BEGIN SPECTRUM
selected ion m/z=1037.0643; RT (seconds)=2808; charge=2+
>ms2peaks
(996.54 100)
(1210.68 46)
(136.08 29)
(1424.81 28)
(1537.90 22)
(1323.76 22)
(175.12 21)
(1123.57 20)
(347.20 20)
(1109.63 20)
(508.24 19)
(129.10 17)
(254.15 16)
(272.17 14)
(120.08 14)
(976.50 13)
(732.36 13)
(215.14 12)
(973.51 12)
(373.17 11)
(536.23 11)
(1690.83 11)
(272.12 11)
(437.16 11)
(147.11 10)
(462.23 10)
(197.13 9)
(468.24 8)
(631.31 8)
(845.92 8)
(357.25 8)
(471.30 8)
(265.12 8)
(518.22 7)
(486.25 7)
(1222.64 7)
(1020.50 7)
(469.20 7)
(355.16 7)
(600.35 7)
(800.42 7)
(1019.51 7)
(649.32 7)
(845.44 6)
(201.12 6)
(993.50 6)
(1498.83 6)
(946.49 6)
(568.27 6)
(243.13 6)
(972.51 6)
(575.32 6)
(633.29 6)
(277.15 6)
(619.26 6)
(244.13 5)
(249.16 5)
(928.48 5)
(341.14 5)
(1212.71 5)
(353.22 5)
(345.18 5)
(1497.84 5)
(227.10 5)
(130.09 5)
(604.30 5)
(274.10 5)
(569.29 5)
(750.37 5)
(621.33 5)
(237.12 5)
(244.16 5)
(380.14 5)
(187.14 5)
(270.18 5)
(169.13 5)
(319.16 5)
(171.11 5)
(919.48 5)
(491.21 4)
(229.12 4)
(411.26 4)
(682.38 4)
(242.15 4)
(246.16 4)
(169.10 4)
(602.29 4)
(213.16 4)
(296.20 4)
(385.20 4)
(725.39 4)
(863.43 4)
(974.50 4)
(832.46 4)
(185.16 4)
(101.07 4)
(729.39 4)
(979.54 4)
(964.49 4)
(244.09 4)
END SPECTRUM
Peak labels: y(1) = 175.12, y(4) = 471.30, y(5) = 600.35, y(6) = 729.39, y(7) = 800.42, y(9) = 996.54, y(10) = 1109.63, y(11) = 1210.68, y(12) = 1323.76, y(13) = 1424.81, y(14) = 1537.90, b(2) = 265.12, b(3) = 380.14, b(4) = 437.16, b(5) = 536.23, b(6) = 649.32, b(7) = 750.37, b(9) = 964.49, b(5)-H2O = 518.22, b(6)-H2O = 631.31, b(7)-H2O = 732.36, b(8)-H2O = 845.44, b(9)-H2O = 946.49, a(2) = 237.12, a(5) = 508.24, a(6) = 621.33, internal-PV-CO = 169.13, internal-VA = 171.11, internal-VL-CO = 185.16, internal-LT-CO = 187.14, internal-PV = 197.13, internal-VL = 213.16, internal-LT = 215.14, internal-GVL = 270.18, internal-DGV = 272.12, internal-TDG = 274.10, internal-TDGV = 373.17, internal-TIPV = 411.26, imm. Y = 136.08
Sequences that fit:
1. YTDGVLTLTIPVAEEAKPR	very high, 99%
Modified residues: none; Chemical formula: C93H153N23O30; Monoisotopic mass: 2072.1154 Da; Share of listed intensity explained: 55%; Bonds covered: 14 of 18; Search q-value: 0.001; Precursor neutral mass: 2072.114 Da

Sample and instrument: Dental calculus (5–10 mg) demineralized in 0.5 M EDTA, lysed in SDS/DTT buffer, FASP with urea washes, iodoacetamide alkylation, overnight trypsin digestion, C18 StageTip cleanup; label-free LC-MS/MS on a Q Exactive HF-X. enzyme=trypsin.